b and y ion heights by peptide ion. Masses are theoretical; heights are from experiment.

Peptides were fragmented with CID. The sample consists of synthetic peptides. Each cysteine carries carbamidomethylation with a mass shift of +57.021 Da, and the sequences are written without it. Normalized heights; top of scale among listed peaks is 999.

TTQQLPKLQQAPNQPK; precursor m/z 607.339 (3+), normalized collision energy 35
203.103,41 b2
244.166,27 y2
292.164,27 y5 2+
327.682,14 y6 2+
331.161,27 b3
455.771,54 b8 2+
459.220,108 b4
512.283,41 y9 2+
519.801,94 b9 2+
572.304,365 b5
576.330,54 y10 2+
583.320,473 y5
583.830,176 b10 2+
619.349,108 b11 2+
624.857,986 y11 2+
654.357,176 y6
667.875,41 b12 2+
669.357,14 b6
681.399,729 y12 2+
745.428,999 y13 2+
782.416,149 y7
788.926,54 b14 2+
797.452,14 b7
809.457,729 y14 2+
910.474,41 y8
1038.594,27 b9

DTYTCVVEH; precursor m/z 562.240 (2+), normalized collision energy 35
217.082,225 b2
285.119,100 y2
372.671,50 y6 2+
380.145,100 b3
384.188,375 y3
454.203,949 y7 2+
481.193,400 b4
483.256,250 y4
504.726,100 y8 2+
641.224,75 b5
643.287,674 y5
740.292,125 b6
744.334,999 y6
839.360,75 b7
907.398,699 y7
968.403,50 b8

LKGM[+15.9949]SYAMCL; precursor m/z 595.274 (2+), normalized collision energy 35
242.186,81 b2
292.133,823 y2
423.173,270 y3
446.243,216 b4
449.712,81 b8 2+
494.210,175 y4
529.727,797 b9 2+
533.275,135 b5
538.732,95 y9 2+
657.273,135 y5
696.339,324 b6
744.305,149 y6
767.376,405 b7
898.416,999 b8
948.362,216 y8
1058.447,95 b9
1076.457,27 y9

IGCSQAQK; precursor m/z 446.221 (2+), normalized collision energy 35
147.113,130 y1
171.113,160 b2
275.171,80 y2
331.143,310 b3
346.208,210 y3
361.169,999 y6 2+
389.679,140 y7 2+
418.175,130 b4
474.267,120 y4
546.234,90 b5
561.299,619 y5
617.271,60 b6
721.330,659 y6
745.330,240 b7
778.351,899 y7